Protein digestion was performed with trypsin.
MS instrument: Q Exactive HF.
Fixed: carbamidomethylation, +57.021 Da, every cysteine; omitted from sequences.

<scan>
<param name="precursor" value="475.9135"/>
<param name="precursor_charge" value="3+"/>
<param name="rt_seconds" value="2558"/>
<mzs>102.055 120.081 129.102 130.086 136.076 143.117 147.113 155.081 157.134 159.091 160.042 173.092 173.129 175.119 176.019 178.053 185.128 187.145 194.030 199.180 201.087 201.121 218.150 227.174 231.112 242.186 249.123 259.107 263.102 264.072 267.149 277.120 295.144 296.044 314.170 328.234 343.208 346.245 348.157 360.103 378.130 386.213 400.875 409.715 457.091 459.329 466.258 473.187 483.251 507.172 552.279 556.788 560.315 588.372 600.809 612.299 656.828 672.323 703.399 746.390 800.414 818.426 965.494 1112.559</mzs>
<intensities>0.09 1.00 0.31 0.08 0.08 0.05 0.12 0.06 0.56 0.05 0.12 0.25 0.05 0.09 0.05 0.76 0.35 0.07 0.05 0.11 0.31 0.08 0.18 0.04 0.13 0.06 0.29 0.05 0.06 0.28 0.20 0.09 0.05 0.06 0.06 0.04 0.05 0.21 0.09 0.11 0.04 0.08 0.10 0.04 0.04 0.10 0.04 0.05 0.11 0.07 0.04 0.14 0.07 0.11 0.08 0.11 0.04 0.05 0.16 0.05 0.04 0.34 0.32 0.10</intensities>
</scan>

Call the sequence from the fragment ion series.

Precursor neutral mass is 1424.719 Da (m/z 475.9135, charge state 3+).

Reading from the C-terminal end, the y series starts at water plus a proton (19.018):
y1 147.113: +128.095 = K
y2 218.150: +71.037 = A
y3 346.245: +128.095 = K
y4 459.329: +113.084 = L/I
y5 588.372: +129.043 = E
y6 703.399: +115.027 = D
y7 818.426: +115.027 = D
y8 965.494: +147.068 = F
y9 1112.559: +147.065 = F
From: last y ion; to: whole peptide (MH+); difference: 313.17 = an unread stretch

Here is the b series, read from the N-terminus and starting from a proton (1.007):
b2 185.128: +184.121 = a gap that could be A + L/I
b3 314.170: +129.042 = E

That gives [gap 184.121]EFFDDELKAK; these steps do not settle the rest. L is written for L/I.

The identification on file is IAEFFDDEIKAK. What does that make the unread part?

184.121 = IA (calculated 184.121)
Calculated mass 1424.719 Da; observed 1424.719 Da.

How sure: 99%
Fragment ions: {"y1": 147.113, "y2": 218.150, "y3": 346.245, "y4": 459.329, "y5": 588.372, "y6": 703.399, "y7": 818.426, "y7^2": 409.715, "y8": 965.494, "y8^2": 483.251, "y9": 1112.559, "y9^2": 556.788, "y11^2": 656.828, "b2": 185.128, "b3": 314.170, "y1-H2O": 129.102, "y1-NH3": 130.086, "y2-NH3": 201.121, "y3-H2O": 328.234, "y7-H2O": 800.414, "y10-H2O^2": 612.299, "a2": 157.134, "int AE-CO": 173.092, "int AE": 201.087, "int IK": 242.186, "int EF-CO": 249.123, "int EF-H2O": 259.107, "int FD": 263.102, "int FF-CO": 267.149, "int EF": 277.120, "int FF": 295.144, "int AEF": 348.157, "int DDE": 360.103, "int FDD": 378.130, "int DDEI": 473.187, "int FDDE": 507.172, "immonium E": 102.055, "immonium F": 120.081}